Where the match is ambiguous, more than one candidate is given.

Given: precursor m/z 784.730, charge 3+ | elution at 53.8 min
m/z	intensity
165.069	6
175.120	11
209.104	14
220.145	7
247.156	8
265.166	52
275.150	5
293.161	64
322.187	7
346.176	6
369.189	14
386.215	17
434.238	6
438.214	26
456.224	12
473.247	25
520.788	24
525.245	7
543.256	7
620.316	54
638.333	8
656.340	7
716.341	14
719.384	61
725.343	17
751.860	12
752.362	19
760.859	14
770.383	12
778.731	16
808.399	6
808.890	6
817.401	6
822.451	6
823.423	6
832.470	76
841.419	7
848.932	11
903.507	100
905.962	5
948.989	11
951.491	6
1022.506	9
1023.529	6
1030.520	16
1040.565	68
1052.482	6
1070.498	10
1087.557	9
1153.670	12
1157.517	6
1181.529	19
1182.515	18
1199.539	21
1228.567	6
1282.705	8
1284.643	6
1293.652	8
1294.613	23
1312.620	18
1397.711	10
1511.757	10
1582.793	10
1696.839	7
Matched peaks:
175.120  y1 +R
386.215  y3 +PN
473.247  y4 +S
620.316  y5 +F
719.384  y6 +V
832.470  y7 +L
903.507  y8 +A
1040.565  y9 +H
520.788  y9++
1282.705  y11 +EI
1397.711  y12 +D
1511.757  y13 +N
1582.793  y14 +A
1696.839  y15 +N
848.932  y15++
948.989  y17++ +SL
1030.520  y18++ +Y
293.161  b2 +[Acetyl]-HL
456.224  b3 +Y
543.256  b4 +S
656.340  b5 +L
770.383  b6 +N
841.419  b7 +A
1070.498  b9 +ND
1199.539  b10 +E
1312.620  b11 +I
725.343  b12++ +H
760.859  b13++ +A
817.401  b14++ +L
369.189  y3-NH3
1023.529  y9-NH3
275.150  b2-H2O
438.214  b3-H2O
525.245  b4-H2O
638.333  b5-H2O
752.362  b6-H2O
823.423  b7-H2O
1052.482  b9-H2O
1181.529  b10-H2O
1182.515  b10-NH3
1294.613  b11-H2O
716.341  b12-H2O++
751.860  b13-H2O++
808.399  b14-H2O++
808.890  b14-NH3++
265.166  a2
778.731  prec-H2O+++
209.104  HA internal
322.187  IHA internal
Rank 1: [Acetyl]-HLYSLNANDEIHALVFSPNR 75%

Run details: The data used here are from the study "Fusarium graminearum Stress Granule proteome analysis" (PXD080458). The biological material was derived from Fusarium graminearum. Conditions of this sample: extract: stress granule-enriched fraction. Protease: trypsin. MS/MS acquired on Q Exactive.